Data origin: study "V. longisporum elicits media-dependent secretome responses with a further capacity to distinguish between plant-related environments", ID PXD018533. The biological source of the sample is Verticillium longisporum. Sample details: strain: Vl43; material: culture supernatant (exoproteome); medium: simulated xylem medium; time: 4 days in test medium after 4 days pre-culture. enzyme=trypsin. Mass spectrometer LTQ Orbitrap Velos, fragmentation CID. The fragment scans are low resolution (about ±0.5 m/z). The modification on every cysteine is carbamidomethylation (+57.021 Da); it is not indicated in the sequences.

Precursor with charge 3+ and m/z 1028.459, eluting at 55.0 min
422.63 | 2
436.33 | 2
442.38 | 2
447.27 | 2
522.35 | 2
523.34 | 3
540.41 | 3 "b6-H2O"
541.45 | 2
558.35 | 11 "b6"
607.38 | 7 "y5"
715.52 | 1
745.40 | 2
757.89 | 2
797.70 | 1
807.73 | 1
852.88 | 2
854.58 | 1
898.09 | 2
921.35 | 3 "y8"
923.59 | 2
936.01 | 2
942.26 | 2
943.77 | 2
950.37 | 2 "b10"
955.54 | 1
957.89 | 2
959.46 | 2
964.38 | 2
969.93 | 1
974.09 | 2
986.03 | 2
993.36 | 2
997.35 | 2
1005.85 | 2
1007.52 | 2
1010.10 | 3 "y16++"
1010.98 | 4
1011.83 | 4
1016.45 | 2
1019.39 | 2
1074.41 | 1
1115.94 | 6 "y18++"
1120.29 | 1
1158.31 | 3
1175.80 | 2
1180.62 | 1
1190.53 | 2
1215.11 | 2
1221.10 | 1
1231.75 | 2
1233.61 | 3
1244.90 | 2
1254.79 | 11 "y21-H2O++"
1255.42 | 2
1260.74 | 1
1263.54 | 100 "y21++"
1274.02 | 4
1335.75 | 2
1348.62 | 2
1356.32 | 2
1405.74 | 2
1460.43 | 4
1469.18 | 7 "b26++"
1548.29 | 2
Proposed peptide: VSSNGLPPTPDQELCECMFNSLSCNVK [probable, 90%]
Molecular formula: C127H203N35O46S4 | Intensity explained: 59% | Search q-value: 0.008 | Precursor neutral mass: 3082.355 Da